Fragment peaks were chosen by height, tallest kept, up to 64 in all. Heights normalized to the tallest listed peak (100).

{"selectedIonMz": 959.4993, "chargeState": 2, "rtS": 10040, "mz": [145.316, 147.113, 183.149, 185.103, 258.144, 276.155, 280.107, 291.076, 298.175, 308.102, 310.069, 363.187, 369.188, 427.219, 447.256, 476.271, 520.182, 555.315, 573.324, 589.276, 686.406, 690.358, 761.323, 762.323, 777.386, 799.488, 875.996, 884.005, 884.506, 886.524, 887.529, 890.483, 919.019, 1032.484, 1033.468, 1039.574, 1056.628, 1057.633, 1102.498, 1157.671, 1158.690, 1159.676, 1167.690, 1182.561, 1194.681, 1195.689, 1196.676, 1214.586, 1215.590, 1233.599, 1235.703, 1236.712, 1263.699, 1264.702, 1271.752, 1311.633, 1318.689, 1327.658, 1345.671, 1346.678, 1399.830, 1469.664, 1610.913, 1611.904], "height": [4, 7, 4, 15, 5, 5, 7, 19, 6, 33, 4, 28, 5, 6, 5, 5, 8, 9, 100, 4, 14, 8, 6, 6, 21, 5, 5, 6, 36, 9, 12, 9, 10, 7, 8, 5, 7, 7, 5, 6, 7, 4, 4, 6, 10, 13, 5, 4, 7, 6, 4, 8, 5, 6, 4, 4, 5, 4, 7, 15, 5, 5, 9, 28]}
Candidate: C(triox)RPDQLTGLSLLPLSEK, 0.90
Chemical formula: C81H140N22O29S
Backbone bonds with an ion: 13 of 16
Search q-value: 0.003
Protein match: Plectin (PLEC, Q15149)
Fragment assignments: 147.113 [y1]; 258.144 [y2-H2O]; 276.155 [y2]; 280.107 [a2]; 291.076 [b2-NH3]; 298.175 [internal-PLS]; 308.102 [b2]; 363.187 [y3]; 369.188 [internal-RPD]; 427.219 [internal-PLSE]; 476.271 [y4]; 520.182 [b4]; 555.315 [y5-H2O]; 573.324 [y5]; 686.406 [y6]; 761.323 [b6]; 799.488 [y7]; 884.005 [y16++]; 886.524 [y8]; 1032.484 [b9]; 1056.628 [y10]; 1057.633 [y10 iso1]; 1157.671 [y11]; 1214.586 [b11-H2O]; 1327.658 [b12-H2O]; 1345.671 [b12]; 1610.913 [y15]

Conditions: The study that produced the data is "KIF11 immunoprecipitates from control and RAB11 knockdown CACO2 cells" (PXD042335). The sample was obtained from Homo sapiens. Recorded for this sample: strain: Caco2; material: cell lysate immunoprecipitate; genotype: RAB11 knockdown; treatment: anti-KIF11 immunoprecipitation. The proteins underwent trypsin digestion. Spectra from Q Exactive HF, fragmentation method HCD.